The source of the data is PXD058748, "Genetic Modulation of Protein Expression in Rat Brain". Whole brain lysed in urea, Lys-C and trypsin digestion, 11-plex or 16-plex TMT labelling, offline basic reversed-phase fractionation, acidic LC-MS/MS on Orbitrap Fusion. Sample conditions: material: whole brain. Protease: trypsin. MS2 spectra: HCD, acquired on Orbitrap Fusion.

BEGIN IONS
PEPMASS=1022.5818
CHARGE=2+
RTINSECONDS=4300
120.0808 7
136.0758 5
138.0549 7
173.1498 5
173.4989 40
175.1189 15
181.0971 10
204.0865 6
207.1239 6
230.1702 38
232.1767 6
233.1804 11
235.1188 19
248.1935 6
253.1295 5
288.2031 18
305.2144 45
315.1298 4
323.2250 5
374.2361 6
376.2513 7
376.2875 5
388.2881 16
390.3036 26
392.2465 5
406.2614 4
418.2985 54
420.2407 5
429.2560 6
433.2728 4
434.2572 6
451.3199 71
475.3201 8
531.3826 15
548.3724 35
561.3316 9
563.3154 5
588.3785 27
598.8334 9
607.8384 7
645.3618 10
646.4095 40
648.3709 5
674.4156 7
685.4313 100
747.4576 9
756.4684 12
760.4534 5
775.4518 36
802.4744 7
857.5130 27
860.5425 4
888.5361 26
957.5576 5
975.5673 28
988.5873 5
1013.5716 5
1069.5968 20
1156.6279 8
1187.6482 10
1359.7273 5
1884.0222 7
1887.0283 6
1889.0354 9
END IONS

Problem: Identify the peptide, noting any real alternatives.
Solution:
1. (tmtpro)-LLDELSPDTAPHK(tmtpro), 99%

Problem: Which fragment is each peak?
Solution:
| m/z | ion |
|---|---|
| 207.12 | int PH-CO |
| 235.12 | int PH |
| 305.21 | cleaved tag |
| 390.30 | a1 |
| 418.30 | b1 |
| 451.32 | y1 |
| 531.38 | b2 |
| 588.38 | y2 |
| 646.41 | b3 |
| 685.43 | y3 |
| 747.46 | a4 |
| 756.47 | y4 |
| 775.45 | b4 |
| 857.51 | y5 |
| 860.54 | a5 |
| 888.54 | b5 |
| 957.56 | b6-H2O |
| 975.57 | b6 |
| 1013.57 | precursor-H2O++ |
| 1069.60 | y7 |
| 1156.63 | y8 |
| 1187.65 | b8 |
| 1359.73 | b10 |